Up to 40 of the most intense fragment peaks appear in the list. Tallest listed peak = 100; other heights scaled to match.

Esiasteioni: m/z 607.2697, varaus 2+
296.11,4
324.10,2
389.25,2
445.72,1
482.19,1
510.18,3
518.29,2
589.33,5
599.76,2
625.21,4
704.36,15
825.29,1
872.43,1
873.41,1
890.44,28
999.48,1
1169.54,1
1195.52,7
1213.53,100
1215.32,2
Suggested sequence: C(+57.02)YWDAEK(+86.04)R
Est. probability: 0.90
Modifications: carbamidomethylation on C1 and hydroxyisobutyrylation on K7; Elemental formula: C53H76N14O17S; Intensity explained: 93%; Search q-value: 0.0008; From protein: Aspartate aminotransferase, cytoplasmic (Got1, P05201); Position in protein: 160-167; Peptide ends: one end was not made by the enzyme; Stretches of unproven order: C1-Y2, K7-R8
What each peak is:
296.11,4 "a2+"
324.10,2 "b2+"
389.25,2 "y2+"
445.72,1 "y6++"
482.19,1 "a3+"
510.18,3 "b3+"
518.29,2 "y3+"
589.33,5 "y4+"
599.76,2 "n/a"
625.21,4 "b4+"
704.36,15 "y5+"
825.29,1 "b6+"
872.43,1 "y6-H2O+"
873.41,1 "y6-NH3+"
890.44,28 "y6+"
999.48,1 "n/a"
1169.54,1 "n/a"
1195.52,7 "n/a"
1213.53,100 "precursor+"
1215.32,2 "n/a"

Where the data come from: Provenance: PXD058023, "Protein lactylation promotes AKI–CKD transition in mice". Species of origin: Mus musculus. The sample: material: kidney. The peptides come from proteins digested with trypsin. Instrument: timsTOF Pro. Fragment m/z values are singly charged equivalents where a charge could be assigned, and as recorded otherwise.